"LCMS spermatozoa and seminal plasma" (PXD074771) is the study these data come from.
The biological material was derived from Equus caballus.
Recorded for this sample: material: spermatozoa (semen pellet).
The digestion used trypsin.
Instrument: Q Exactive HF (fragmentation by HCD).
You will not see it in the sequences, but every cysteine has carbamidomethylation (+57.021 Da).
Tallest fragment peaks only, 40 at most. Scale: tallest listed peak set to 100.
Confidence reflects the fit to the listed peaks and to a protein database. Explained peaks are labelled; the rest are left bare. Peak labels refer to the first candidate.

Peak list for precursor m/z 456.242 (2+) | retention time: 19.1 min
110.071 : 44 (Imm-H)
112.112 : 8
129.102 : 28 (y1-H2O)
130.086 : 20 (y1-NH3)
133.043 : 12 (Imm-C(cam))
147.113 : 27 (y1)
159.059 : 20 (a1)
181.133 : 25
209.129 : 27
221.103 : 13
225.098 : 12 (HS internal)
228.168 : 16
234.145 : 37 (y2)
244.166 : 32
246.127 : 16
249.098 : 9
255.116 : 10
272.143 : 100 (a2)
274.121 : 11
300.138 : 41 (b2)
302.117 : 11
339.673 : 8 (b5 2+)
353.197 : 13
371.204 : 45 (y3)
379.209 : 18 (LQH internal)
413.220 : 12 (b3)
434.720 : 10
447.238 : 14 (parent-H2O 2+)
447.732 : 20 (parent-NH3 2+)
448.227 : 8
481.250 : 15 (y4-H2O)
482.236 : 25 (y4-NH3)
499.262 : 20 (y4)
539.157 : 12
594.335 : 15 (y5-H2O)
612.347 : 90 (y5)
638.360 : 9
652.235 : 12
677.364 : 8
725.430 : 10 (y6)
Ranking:
* (+26)-CLLQHSK (prob. 0.90)
Calculated monoisotopic mass: 910.4695 Da | Intensity explained: 72% | Backbone bonds with an ion: 6 of 6 | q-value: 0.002 | Order taken from the database: none